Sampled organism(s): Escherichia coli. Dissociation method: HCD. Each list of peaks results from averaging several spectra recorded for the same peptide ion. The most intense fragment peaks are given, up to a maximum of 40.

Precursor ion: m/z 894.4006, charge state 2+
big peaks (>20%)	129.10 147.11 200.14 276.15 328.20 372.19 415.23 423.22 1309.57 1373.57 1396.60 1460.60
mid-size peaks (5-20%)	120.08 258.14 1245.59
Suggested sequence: AKQSPNTM(+15.99)SDM(+15.99)AAFEK
Certainty: 90%
Chemical formula: C73H118N20O28S2 | Calculated monoisotopic mass: 1786.7866 Da | Bonds covered: 6 of 15 | Protein: Cytochrome bo(3) ubiquinol oxidase subunit 2 (cyoA, P0ABJ1) | Location: 238-253 | Organism: Escherichia coli
Peak assignments: y1 +K at 147.11, y2 +E at 276.15, y3 +F at 423.22, y12 at 1373.57, y13 +S at 1460.60, b2 +AK at 200.14, b3 +Q at 328.20, b4 +S at 415.23, y1-H2O at 129.10, y2-H2O at 258.14, y12-CH4SO at 1309.57, y13-CH4SO at 1396.60, imm. F at 120.08